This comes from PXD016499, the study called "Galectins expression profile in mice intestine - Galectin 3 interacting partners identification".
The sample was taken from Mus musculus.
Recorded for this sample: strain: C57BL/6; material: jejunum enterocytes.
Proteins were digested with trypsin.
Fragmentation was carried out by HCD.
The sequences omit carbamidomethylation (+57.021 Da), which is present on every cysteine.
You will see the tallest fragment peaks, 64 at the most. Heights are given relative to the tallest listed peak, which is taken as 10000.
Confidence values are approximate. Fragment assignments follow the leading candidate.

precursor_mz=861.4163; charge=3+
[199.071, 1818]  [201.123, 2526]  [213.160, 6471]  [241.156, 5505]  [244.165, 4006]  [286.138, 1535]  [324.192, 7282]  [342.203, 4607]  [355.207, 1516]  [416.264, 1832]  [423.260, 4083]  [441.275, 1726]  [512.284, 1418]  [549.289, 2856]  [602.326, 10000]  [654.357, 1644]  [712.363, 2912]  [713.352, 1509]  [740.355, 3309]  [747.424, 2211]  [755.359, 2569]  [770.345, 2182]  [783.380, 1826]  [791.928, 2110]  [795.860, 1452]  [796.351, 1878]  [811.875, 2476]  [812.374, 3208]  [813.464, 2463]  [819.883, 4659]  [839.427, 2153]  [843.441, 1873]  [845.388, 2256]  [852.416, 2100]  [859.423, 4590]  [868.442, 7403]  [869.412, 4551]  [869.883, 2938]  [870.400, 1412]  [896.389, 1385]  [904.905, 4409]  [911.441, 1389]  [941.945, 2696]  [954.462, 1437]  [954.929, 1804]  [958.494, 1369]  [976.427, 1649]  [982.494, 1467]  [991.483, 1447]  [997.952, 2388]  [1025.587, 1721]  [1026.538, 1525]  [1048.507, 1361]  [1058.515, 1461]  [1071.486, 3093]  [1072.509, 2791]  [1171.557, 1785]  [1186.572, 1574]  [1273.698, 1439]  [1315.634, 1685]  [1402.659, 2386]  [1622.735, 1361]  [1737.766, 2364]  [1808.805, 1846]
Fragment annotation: y2-NH3 = 201.123; a2 = 213.160; b2 = 241.156; internal VAD = 286.138; b3-H2O = 324.192; b3 = 342.203; y3 = 355.207; b4-H2O = 423.260; b4 = 441.275; y5 = 549.289; y6 = 712.363; y14++ = 811.875; y14++ isotope = 812.374; y7 = 859.423; y16-NH3++ = 896.389; y16++ = 904.905; y8 = 958.494; y18++ = 997.952; y19++ = 1071.486; y21++ = 1171.557; y10 = 1186.572; y11 = 1315.634; y12 = 1402.659; y14 = 1622.735; y15 = 1737.766; y16 = 1808.805
Shortlist:
  (+42.01)-VVTVFSVADGYSENNVFYGHHAK (confidence 80%)